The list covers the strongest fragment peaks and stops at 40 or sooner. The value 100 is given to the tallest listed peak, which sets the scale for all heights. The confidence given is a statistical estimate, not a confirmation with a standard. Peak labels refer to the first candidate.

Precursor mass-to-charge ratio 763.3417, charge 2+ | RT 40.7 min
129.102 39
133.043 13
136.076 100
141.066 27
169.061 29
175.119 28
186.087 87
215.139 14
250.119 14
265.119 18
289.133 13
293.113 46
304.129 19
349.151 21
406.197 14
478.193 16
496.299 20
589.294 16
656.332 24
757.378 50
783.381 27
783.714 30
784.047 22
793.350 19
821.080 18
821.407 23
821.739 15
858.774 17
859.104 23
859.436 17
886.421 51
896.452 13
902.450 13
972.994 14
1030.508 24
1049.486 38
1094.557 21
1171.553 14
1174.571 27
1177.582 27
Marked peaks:
mz,ion
175.12,y1
793.35,y6
Potential peptides: {"VDGSSSSISWEESR": "tentative"}
Precursor neutral mass: 1524.669 Da

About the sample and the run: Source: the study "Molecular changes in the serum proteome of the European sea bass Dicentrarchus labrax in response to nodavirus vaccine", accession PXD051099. organism=Dicentrarchus labrax. Digestion of the proteins employed trypsin. The instrument was Orbitrap Exploris 480.